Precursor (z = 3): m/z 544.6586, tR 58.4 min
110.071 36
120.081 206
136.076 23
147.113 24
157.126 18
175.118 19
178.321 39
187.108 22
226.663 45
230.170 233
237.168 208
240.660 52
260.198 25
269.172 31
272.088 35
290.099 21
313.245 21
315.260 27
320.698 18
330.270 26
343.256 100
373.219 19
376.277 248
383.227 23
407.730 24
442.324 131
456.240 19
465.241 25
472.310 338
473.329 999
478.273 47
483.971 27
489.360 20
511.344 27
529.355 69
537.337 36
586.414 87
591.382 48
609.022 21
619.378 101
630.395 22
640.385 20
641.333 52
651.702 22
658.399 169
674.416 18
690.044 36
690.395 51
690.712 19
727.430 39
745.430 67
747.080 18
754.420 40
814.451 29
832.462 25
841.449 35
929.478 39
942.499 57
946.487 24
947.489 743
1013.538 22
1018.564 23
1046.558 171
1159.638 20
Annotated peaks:
int. VS 187.108
cleaved tag 230.170
y2++ 237.168
int. SSD-H2O 272.088
int. SSD 290.099
a1+ 315.260
b1+ 343.256
y1+ 376.277
b2+ 442.324
y2+ 473.329
b3-H2O+ 511.344
b3+ 529.355
y3+ 586.414
b4-H2O+ 640.385
b4+ 658.399
b5+ 745.430
b6-H2O+ 814.451
b6+ 832.462
b7-H2O+ 929.478
b7+ 947.489
a8+ 1018.564
b8+ 1046.558
b9+ 1159.638
Best match: (tmt)-LVSESSDVLPK(tmt)
Probability: 0.99
Not ruled out: n/a
PTMs: a TMT 6/10/11-plex tag on the N-terminus and a TMT 6/10/11-plex tag on K11 | Formula: C67[13C]8H128N14[15N]2O23 | Monoisotopic mass: 1630.9547 Da | Intensity explained: 66% | Bond coverage: 10 of 10 | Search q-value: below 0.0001 | Organism: Homo sapiens | Order taken from the database: none

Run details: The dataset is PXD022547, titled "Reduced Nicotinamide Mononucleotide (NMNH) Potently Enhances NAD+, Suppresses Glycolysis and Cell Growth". The sample was taken from Homo sapiens. Sample conditions: material: cultured cells. The protein sample was treated with trypsin for digestion. Fragmentation: HCD; instrument: Orbitrap Fusion Lumos.